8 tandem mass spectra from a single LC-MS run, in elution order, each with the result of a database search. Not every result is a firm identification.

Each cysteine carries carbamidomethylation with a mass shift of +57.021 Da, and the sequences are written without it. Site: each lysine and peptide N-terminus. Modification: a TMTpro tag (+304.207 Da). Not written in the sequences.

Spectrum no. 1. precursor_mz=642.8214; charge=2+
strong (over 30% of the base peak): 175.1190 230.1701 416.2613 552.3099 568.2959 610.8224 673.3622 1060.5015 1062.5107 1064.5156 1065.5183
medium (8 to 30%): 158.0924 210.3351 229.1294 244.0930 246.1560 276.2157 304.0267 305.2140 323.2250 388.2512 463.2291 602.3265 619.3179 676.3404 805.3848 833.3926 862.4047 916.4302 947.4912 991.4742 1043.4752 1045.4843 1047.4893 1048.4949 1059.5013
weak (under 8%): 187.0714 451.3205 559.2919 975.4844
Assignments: 175.12 (y_1), 246.16 (y_2), 416.26 (y_4), 602.33 (y_6), 673.36 (y_7), 833.39 (y_8), 158.09 (y_1-NH3), 229.13 (y_2-NH3), 619.32 (b_3-CH4SO), 676.34 (b_4-CH4SO), 805.38 (b_5-CH4SO), 862.40 (b_6-CH4SO), 975.48 (b_7-CH4SO), 610.82 (p-CH4SO^2), 244.09 (internal-GEG), 305.21 (whole tag)
Candidate: M(+15.99)CAGEGLAR
Confidence: secure, 99%
Cleavages seen: 6 of 8
Measured neutral mass: 1283.628 Da

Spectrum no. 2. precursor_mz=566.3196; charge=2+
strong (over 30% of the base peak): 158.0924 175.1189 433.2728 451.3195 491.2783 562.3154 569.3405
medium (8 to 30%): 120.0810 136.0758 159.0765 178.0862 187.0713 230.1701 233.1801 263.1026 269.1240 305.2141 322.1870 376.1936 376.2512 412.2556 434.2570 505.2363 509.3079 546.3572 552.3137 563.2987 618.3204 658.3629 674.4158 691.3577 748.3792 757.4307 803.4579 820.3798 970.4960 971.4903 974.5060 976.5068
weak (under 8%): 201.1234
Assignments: 175.12 (y_1), 569.34 (y_5), 434.26 (b_1), 563.30 (b_2), 158.09 (y_1-NH3), 552.31 (y_5-NH3), 305.21 (whole tag)
Candidate: EEPPSLR
Confidence: uncertain, 55%
Alternative assignments: something else, uncertain, 45%
Measured neutral mass: 1130.625 Da

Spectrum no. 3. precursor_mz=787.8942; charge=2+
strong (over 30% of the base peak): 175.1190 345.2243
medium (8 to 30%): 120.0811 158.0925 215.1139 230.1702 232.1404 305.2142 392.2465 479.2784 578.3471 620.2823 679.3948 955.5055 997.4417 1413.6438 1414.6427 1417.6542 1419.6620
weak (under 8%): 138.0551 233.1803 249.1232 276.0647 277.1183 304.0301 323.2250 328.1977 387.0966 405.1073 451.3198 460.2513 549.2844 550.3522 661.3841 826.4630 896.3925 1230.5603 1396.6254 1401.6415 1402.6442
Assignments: 175.12 (y_1), 232.14 (y_2), 345.22 (y_3), 460.25 (y_4), 620.28 (y_5), 896.39 (y_7), 997.44 (y_8), 392.25 (b_1), 479.28 (b_2), 578.35 (b_3), 679.39 (b_4), 826.46 (b_5), 955.51 (b_6), 1230.56 (b_8), 158.09 (y_1-NH3), 215.11 (y_2-NH3), 328.20 (y_3-NH3), 661.38 (b_4-H2O), 550.35 (a_3), 249.12 (internal-TF), 276.06 (internal-CD), 277.12 (internal-FE), 387.10 (internal-ECD-H2O), 405.11 (internal-ECD), 120.08 (F immonium), 305.21 (whole tag)
Candidate: SSVTFECDLGR
Confidence: secure, 99%
Cleavages seen: 10 of 10
Protein: Polymeric immunoglobulin receptor (Pigr, P15083)
Measured neutral mass: 1573.774 Da

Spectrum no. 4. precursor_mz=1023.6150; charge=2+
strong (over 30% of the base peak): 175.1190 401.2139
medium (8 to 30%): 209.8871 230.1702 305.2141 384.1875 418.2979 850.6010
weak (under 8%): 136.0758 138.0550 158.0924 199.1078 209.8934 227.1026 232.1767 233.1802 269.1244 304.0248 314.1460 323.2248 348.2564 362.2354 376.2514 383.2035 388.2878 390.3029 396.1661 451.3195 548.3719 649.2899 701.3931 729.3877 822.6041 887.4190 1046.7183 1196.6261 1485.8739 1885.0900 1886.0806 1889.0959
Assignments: 175.12 (y_1), 401.21 (y_3), 887.42 (y_8), 1196.63 (y_11), 418.30 (b_1), 850.60 (b_2), 1046.72 (b_4), 158.09 (y_1-NH3), 383.20 (y_3-H2O), 384.19 (y_3-NH3), 390.30 (a_1), 822.60 (a_2), 199.11 (internal-PE-CO), 227.10 (internal-PE), 305.21 (whole tag)
Candidate: LKPVIGVNTDPER
Confidence: secure, 99%
Cleavages seen: 6 of 12
Protein: NAD kinase 2, mitochondrial (Nadk2, Q1HCL7)
Measured neutral mass: 2045.215 Da

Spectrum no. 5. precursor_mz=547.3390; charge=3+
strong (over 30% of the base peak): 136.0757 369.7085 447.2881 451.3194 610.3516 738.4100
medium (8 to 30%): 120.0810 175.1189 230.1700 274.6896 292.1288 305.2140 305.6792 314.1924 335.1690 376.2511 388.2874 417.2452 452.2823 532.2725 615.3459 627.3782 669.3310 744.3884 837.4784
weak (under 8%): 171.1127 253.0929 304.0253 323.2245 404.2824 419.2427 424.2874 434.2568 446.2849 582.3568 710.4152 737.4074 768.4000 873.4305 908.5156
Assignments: 451.32 (y_1), 274.69 (y_2^2), 376.25 (b_1), 447.29 (b_2), 610.35 (b_3), 738.41 (b_4), 837.48 (b_5), 908.52 (b_6), 582.36 (a_3), 710.42 (a_4), 171.11 (internal-VA), 292.13 (internal-YQ), 136.08 (Y immonium), 305.21 (whole tag)
Candidate: AAYQVAALPK
Confidence: secure, 99%
Cleavages seen: 8 of 9
Protein: 2-iminobutanoate/2-iminopropanoate deaminase (Rida, P52759)
Measured neutral mass: 1638.995 Da

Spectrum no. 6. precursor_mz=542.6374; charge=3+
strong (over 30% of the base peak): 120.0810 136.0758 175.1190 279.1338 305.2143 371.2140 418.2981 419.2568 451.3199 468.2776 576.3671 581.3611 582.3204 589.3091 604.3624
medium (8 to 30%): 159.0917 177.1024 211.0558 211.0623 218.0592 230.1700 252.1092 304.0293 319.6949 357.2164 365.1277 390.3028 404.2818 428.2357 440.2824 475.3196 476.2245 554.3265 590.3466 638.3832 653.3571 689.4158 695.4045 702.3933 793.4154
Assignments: 175.12 (y_1), 476.22 (y_3), 589.31 (y_4), 702.39 (y_5), 419.26 (b_1), 582.32 (b_2), 653.36 (b_3), 793.42 (b_5-H2O), 554.33 (a_2), 136.08 (Y immonium), 159.09 (W immonium), 305.21 (whole tag)
Candidate: NYAGTLIIWDR
Confidence: secure, 99%
Cleavages seen: 7 of 10
Measured neutral mass: 1624.890 Da

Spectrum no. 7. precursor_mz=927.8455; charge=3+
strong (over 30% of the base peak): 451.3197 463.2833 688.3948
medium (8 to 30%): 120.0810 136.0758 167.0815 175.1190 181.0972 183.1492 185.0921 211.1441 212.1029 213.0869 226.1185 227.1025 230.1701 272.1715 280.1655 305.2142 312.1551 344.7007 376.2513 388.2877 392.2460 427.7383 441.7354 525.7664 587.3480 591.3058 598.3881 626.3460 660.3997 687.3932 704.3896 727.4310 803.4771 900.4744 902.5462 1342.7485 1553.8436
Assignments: 175.12 (y_1), 272.17 (y_2), 803.48 (y_7), 902.55 (y_8), 1342.75 (y_13), 1553.84 (y_15), 392.25 (b_1), 463.28 (b_2), 688.39 (b_4), 660.40 (a_4), 226.12 (internal-PGA), 136.08 (Y immonium), 305.21 (whole tag)
Candidate: SAPQPSLAATPNPGASQVYAALLPR
Confidence: probable, 90%
Cleavages seen: 9 of 24
Protein: Xylulose kinase (Xylb, Q3MIF4)
Measured neutral mass: 2780.515 Da

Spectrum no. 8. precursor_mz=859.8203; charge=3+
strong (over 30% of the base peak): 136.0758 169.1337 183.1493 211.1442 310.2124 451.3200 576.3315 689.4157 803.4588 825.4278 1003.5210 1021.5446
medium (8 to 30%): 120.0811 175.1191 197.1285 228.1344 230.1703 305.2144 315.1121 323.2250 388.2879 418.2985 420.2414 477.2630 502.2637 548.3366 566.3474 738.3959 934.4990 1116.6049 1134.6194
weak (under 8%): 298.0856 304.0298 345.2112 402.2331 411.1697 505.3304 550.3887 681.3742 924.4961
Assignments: 451.32 (y_1), 566.35 (y_2), 681.37 (y_3), 738.40 (y_4), 825.43 (y_5), 924.50 (y_6), 420.24 (b_1), 477.26 (b_2), 576.33 (b_3), 689.42 (b_4), 803.46 (b_5), 934.50 (b_6), 1134.62 (b_8), 1003.52 (b_7-H2O), 1116.60 (b_8-H2O), 548.34 (a_3), 169.13 (internal-PV-CO), 183.15 (internal-IP-CO), 197.13 (internal-PV), 211.14 (internal-IP), 228.13 (internal-IN), 310.21 (internal-PIV), 305.21 (whole tag)
Candidate: DGVINMSIPIVLPVSGDDK
Confidence: probable, 95%
Cleavages seen: 13 of 18
Measured neutral mass: 2576.439 Da

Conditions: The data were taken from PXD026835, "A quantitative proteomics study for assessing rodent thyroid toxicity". Organism(s): Rattus norvegicus. Recorded for this sample: strain: Wistar (RjHan:WI), male; material: liver; fraction: 2. Proteolysis: trypsin. For these measurements the instrument was Q Exactive HF and fragmentation was done by HCD.